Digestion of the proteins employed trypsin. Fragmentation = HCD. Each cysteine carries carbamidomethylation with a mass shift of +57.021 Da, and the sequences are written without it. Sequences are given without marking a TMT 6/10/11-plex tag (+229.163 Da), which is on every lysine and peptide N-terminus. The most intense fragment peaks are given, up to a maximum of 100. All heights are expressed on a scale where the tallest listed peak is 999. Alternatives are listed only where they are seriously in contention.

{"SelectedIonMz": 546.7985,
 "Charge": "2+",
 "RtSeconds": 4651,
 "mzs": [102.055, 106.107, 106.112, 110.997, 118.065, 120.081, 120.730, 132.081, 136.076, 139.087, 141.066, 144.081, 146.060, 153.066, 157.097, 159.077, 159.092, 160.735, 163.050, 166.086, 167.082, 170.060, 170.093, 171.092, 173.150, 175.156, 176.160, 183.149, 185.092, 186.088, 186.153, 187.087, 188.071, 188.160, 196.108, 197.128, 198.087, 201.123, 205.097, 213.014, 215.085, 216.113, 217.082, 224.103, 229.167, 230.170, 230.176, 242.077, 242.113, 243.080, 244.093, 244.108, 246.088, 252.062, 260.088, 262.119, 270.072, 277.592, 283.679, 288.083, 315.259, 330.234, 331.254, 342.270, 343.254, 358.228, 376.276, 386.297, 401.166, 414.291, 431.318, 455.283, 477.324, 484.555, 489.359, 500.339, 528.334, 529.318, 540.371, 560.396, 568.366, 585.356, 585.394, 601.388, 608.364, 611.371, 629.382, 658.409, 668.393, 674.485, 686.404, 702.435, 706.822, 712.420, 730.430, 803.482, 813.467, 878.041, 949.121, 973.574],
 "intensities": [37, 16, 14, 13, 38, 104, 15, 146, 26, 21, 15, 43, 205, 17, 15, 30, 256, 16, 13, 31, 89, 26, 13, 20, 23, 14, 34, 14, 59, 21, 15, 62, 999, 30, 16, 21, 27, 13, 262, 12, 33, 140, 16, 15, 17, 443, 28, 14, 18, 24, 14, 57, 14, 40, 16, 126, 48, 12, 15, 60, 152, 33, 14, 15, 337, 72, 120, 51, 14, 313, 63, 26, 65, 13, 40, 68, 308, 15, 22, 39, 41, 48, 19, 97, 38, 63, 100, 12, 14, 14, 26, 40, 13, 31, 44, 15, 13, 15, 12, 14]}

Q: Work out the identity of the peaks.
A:
159.092,imm W
187.087,y1-18
205.097,y1
230.170,intact tag
244.108,y2-18
262.119,y2
315.259,a1
343.254,b1
386.297,a2
414.291,b2
500.339,a3
528.334,b3
601.388,a4
611.371,b4-18
629.382,b4
702.435,a5
712.420,b5-18
730.430,b5
813.467,b6-18

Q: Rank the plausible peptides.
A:
- LANTTTGW 99%

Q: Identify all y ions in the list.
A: y1 and y2.

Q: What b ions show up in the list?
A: b1, b2, b3, b4 and b5.

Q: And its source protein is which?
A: GH08712p (Snr1, Q24090), residues 363 to 370.